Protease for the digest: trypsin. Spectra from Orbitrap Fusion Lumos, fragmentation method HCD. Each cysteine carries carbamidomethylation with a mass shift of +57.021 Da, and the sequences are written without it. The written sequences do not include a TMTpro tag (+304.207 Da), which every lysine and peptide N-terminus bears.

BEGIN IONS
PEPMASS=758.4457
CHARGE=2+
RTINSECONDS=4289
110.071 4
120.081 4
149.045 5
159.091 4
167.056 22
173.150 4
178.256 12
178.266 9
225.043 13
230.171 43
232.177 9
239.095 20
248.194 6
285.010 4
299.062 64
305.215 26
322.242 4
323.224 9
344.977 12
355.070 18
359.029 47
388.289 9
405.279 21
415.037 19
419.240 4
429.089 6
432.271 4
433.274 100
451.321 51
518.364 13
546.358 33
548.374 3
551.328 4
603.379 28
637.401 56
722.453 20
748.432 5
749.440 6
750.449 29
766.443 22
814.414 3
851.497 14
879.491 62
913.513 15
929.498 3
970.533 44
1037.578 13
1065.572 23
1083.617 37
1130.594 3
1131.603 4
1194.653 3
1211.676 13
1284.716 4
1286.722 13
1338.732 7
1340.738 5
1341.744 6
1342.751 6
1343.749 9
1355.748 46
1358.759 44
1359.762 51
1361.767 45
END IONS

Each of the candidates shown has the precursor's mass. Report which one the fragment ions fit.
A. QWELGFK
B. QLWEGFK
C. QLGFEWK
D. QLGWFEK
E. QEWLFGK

It's C: QLGFEWK.

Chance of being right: 99%
Annotation: 451.32 y1 | 637.40 y2 | 766.44 y3 | 913.51 y4 | 970.53 y5 | 1083.62 y6 | 433.27 b1 | 546.36 b2 | 603.38 b3 | 750.45 b4 | 879.49 b5 | 1065.57 b6 | 748.43 y3-H2O | 405.28 a1 | 518.36 a2 | 722.45 a4 | 851.50 a5 | 1037.58 a6 | 749.44 parent-H2O++ | 120.08 imm(F) | 159.09 imm(W) | 305.22 intact tag